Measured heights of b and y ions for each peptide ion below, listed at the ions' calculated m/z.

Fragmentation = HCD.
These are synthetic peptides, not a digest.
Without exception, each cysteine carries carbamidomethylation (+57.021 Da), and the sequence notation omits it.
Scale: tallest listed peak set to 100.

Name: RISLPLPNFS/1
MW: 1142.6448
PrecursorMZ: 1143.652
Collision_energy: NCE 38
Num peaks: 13
253.1183 6 y_2
270.1924 12 b_2
357.2245 26 b_3
367.1612 7 y_3
464.2140 100 y_4
470.3085 20 b_4
567.3613 7 b_5
577.2980 6 y_5
674.3508 11 y_6
680.4454 13 b_6
777.4981 8 b_7
891.5411 14 b_8
1038.6095 11 b_9

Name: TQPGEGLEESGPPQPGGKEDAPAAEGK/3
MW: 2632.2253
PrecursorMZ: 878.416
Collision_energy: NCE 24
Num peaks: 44
147.1128 1 y_1
204.1343 3 y_2
230.1135 45 b_2
327.1663 1 b_3
333.1768 1 y_3
384.1878 1 b_4
404.2140 1 y_4
508.2564 1 y_10^2
513.2303 2 b_5
536.7671 1 y_11^2
570.2518 1 b_6
572.3038 4 y_6
613.8042 16 y_13^2
643.3409 5 y_7
677.8335 1 y_14^2
683.3359 1 b_7
726.3599 1 y_15^2
758.3679 1 y_8
774.8863 8 y_16^2
803.3970 7 y_17^2
812.3785 1 b_8
846.9130 5 y_18^2
887.4105 1 y_9
911.4343 5 y_19^2
941.4211 1 b_9
975.9556 7 y_20^2
995.9531 1 b_20^2
1015.5055 1 y_10
1028.4531 1 b_10
1032.4977 2 y_21^2
1061.0084 10 y_22^2
1072.5270 1 y_11
1085.4746 1 b_11
1125.5297 2 y_23^2
1129.5483 1 y_12
1154.0404 4 y_24^2
1202.5668 100 y_25^2
1215.5564 1 b_25^2
1226.6012 5 y_13
1407.6387 1 b_14
1451.7125 1 y_15
1548.7653 1 y_16
1605.7867 1 y_17
1692.8187 1 y_18

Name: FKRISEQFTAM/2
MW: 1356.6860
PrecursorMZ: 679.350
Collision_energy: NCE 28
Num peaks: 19
150.0583 32 y_1
221.0954 39 y_2
276.1707 3 b_2
322.1431 11 y_3
432.2718 7 b_3
445.2481 10 b_7^2
469.2115 6 y_4
518.7823 30 b_8^2
545.3558 4 b_4
569.3062 94 b_9^2
604.8248 100 b_10^2
605.8161 1 y_10^2
632.3879 5 b_5
761.4304 15 b_6
889.4890 26 b_7
1036.5575 28 b_8
1082.5299 4 y_9
1137.6051 15 b_9
1208.6422 7 b_10